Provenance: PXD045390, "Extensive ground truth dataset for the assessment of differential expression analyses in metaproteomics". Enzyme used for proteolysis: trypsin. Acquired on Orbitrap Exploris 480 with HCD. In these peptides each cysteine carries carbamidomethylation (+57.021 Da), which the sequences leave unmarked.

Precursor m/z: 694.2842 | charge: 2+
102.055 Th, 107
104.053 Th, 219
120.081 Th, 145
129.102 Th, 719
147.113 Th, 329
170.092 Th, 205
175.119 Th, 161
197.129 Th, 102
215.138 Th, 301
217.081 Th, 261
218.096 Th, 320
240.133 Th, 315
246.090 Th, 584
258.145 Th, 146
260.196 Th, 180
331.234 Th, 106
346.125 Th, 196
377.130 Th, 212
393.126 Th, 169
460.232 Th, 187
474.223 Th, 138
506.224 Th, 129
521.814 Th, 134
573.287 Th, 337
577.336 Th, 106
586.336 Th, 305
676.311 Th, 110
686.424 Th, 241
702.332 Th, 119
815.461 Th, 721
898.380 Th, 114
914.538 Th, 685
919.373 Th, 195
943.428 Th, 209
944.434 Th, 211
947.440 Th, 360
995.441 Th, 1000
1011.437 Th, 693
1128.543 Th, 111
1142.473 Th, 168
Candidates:
  NMMPSGM[Oxidation]YPGMR | 80%
  NMM[Oxidation]PSGMYPGMR | 10%
Observed mass: 1386.554 Da
Explained peaks (best match):
M immonium	104.053
y1	175.119
a2	218.096
b2	246.090
b3	377.130
y4	460.232
y9-CH4SO++	474.223
y9++	506.224
y9-CH4SO	947.440
y9	1011.437
y10	1142.473